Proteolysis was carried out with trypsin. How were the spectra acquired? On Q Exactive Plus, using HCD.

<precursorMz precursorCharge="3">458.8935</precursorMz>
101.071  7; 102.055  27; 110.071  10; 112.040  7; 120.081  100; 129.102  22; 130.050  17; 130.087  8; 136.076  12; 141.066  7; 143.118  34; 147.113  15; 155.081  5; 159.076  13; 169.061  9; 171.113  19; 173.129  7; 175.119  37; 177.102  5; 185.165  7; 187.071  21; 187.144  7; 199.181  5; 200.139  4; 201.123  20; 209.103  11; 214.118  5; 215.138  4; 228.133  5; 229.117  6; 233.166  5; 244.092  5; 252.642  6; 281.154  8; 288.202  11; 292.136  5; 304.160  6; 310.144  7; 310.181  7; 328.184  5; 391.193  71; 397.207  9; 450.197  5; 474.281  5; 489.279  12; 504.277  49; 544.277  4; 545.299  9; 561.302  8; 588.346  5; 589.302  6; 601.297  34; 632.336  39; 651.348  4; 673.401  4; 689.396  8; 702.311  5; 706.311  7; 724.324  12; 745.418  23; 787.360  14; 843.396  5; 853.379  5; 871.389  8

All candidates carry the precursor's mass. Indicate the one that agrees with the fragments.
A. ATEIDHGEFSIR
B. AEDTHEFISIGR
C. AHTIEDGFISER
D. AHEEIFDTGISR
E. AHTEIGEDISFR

Candidate C: AHTIEDGFISER. The b and y ions that match come to 5 for A, 1 for B, 9 for C, 2 for D and 3 for E.

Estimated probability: 99%
Fragment assignments:
- 102.055: imm. E
- 110.071: imm. H
- 120.081: imm. F
- 175.119: y1
- 209.103: b2
- 252.642: y4 2+
- 304.160: y2
- 391.193: y3
- 504.277: y4
- 651.348: y5
- 706.311: b7-H2O
- 724.324: b7
- 843.396: a8
- 853.379: b8-H2O
- 871.389: b8